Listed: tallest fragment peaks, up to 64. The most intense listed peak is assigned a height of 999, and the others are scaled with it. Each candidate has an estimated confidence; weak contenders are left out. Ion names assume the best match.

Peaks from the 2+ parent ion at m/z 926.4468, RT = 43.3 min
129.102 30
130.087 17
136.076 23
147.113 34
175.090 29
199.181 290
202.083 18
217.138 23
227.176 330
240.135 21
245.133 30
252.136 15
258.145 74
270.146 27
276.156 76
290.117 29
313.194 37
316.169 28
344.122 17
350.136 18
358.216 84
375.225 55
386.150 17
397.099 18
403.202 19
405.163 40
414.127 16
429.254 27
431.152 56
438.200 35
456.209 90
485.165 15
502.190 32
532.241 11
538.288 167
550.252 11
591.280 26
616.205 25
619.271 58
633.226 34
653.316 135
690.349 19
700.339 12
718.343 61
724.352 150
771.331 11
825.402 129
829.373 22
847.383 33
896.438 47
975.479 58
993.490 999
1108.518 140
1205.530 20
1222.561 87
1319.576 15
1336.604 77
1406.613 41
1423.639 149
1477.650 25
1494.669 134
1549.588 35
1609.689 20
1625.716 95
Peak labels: y1 147.113 | y2 276.156 | y3 375.225 | y4 538.288 | y5 653.316 | y6 724.352 | y7 825.402 | y8 896.438 | y9 993.490 | y10 1108.518 | y11 1222.561 | y12 1336.604 | y13 1423.639 | y14 1494.669 | y15 1625.716 | b2 227.176 | b3 358.216 | b4 429.254 | y1-H2O 129.102 | y1-NH3 130.087 | y2-H2O 258.145 | y9-H2O 975.479 | y11-NH3 1205.530 | y12-NH3 1319.576 | y13-NH3 1406.613 | a2 199.181 | int. SN 202.083 | int. IM-CO 217.138 | int. IM 245.133 | int. PAT-H2O 252.136 | int. PAT 270.146 | int. MAS 290.117 | int. IMA 316.169 | int. NND 344.122 | int. ADY 350.136 | int. IMAS 403.202 | int. SNND 431.152 | int. PATAD 456.209 | int. PATADY 619.271 | immonium Y 136.076
Peptide matches: {"IIMASNNDPATADYVEK": "99%"}
PTMs: none
Elemental formula: C79H126N20O29S
Mass error: +3.8 ppm
Share of listed intensity explained: 87%
Backbone bonds with an ion: 15 of 16
Neutral mass: 1850.879 Da

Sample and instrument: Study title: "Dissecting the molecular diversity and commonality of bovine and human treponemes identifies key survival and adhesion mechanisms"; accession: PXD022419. Sample conditions: organism: Treponema phagedenis; material: cell pellet. Digestion was done with trypsin. The peptides were measured on Q Exactive.